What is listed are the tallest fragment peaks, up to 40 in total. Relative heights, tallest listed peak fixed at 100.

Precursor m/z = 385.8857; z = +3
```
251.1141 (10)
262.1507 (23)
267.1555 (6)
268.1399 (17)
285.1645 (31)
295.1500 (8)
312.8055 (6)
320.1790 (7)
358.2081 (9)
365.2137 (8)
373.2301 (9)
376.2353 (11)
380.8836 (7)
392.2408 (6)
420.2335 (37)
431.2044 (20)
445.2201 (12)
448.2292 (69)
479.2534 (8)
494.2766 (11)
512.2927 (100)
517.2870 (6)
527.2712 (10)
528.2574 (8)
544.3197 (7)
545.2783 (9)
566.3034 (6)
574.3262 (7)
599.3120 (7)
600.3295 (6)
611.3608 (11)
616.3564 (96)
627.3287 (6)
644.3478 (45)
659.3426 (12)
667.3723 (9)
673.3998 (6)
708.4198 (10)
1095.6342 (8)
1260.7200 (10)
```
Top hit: QRYPVHLSR
How sure: 0.99
PTMs: none
Elemental formula: C51H82N18O13
Monoisotopic mass: 1154.6309 Da
Precursor error: +3.8 ppm
From protein: dCTP pyrophosphatase 1 (Dctpp1, Q9QY93)
Residues whose order the peaks leave open: Q1-R2, H6-L7, S8-R9
Matched peaks: 262.15 -> y2, 267.16 -> b2-H2O, 268.14 -> b2-NH3, 285.16 -> b2, 358.21 -> y3-NH3, 420.23 -> a3, 431.20 -> b3-NH3, 448.23 -> b3, 494.28 -> y4-H2O, 512.29 -> y4, 517.29 -> a4, 527.27 -> b4-H2O, 528.26 -> b4-NH3, 545.28 -> b4, 611.36 -> y5, 616.36 -> a5, 627.33 -> b5-NH3, 644.35 -> b5, 708.42 -> y6

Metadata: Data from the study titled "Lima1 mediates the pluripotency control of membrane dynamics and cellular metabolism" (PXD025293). The analysed material came from Mus musculus. Experimental condition: treatment: proximity-dependent biotinylation of Lima1 interactors; extract: anti-biotin antibody enrichment of biotinylated peptides. Proteins were proteolysed with trypsin. MS instrument: timsTOF Pro. Where isotope peaks gave a fragment's charge, it was converted to its singly charged m/z.